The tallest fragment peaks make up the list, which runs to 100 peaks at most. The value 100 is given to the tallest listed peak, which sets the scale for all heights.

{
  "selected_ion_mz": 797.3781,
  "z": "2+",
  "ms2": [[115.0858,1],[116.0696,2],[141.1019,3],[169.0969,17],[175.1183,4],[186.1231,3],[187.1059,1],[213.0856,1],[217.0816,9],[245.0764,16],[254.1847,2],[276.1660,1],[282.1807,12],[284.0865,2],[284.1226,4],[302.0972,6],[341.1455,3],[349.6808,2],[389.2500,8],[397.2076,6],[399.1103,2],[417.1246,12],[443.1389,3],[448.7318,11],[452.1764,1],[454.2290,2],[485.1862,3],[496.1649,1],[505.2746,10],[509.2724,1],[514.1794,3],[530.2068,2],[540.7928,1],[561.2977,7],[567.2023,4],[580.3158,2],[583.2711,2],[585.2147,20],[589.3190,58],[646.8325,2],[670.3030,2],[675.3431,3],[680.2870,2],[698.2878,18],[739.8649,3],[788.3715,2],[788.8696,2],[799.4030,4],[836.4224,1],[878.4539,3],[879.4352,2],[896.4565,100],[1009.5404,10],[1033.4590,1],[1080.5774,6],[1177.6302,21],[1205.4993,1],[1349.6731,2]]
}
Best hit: none found
Precursor neutral mass: 1592.742 Da

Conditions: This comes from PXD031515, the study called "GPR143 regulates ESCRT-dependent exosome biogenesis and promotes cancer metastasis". The sample was taken from Homo sapiens. Data acquired on Q Exactive.